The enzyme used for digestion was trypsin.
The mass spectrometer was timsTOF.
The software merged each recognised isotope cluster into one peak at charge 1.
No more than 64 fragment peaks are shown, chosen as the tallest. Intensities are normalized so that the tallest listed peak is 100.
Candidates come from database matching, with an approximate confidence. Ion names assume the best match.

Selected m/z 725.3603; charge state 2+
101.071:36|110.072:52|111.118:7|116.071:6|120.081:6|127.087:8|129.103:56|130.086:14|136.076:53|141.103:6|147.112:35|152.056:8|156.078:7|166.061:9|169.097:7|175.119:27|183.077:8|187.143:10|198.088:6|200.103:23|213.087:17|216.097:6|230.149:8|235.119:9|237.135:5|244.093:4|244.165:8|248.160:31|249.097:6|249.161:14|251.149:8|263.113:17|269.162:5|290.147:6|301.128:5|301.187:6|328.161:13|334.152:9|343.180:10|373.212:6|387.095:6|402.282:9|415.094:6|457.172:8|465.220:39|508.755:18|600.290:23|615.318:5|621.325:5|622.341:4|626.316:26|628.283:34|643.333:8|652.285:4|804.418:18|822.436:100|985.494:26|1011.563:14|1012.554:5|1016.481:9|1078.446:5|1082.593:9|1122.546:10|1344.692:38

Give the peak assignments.
immonium Q (101.071), immonium H (110.072), y1-18 (129.103), y1-17 (130.086), immonium Y (136.076), y1 (147.112), b2-17 (183.077), internal SAG-18 (198.088), b2 (200.103), internal SAG (216.097), y2-18 (230.149), y2 (248.160), internal HY (301.128), b3 (328.161), b4 (465.220), a5 (600.290), y6 (626.316), b5 (628.283), y8-18 (804.418), y8 (822.436), y9 (985.494)

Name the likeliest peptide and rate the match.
{"AQQHYPVSAGYTK": "99%"}